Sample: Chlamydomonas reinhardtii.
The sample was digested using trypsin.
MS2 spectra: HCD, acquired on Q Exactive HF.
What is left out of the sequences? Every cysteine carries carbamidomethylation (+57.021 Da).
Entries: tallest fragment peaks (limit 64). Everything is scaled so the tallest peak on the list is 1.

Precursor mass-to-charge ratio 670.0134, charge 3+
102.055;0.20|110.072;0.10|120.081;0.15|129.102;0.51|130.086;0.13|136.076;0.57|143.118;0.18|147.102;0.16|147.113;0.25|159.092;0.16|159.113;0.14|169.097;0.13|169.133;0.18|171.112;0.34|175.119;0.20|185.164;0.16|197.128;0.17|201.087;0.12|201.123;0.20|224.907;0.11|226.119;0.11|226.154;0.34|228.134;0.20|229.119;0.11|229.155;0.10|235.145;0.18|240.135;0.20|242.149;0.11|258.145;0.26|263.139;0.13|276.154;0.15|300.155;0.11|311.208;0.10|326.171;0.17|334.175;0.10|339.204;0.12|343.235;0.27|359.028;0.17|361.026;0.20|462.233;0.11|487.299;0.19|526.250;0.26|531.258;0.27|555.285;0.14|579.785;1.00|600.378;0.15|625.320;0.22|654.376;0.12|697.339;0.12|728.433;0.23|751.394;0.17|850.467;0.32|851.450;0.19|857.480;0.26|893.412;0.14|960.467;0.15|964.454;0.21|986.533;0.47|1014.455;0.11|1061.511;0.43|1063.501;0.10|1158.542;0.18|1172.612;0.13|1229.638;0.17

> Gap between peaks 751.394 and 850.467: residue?
The two peaks differ by 99.073; this matches valine (V), residue mass 99.068.

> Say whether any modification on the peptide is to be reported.
No, none.

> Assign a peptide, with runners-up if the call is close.
- PKPVEAEVPPAGTCLWEK 99%

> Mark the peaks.
y10++ (579.785), y1-H2O (129.102), y9 (1061.511), b2 (226.154), b8 (850.467), y9++ (531.258), internal PVEAE (526.250), y2-H2O (258.145), y1 (147.113), internal PVEAEV (625.320), y8 (964.454), Imm-E (102.055), y10 (1158.542), b7 (751.394), internal PVE (326.171), Imm-W (159.092), y2 (276.154), y7 (893.412), y1-NH3 (130.086), b12 (1172.612), y3 (462.233), internal PAG (226.119), internal VEA (300.155)

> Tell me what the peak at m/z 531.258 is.
Peak m/z 531.258 -> y9++: the last 9 residues (PAGTCLWEK), charge 2+.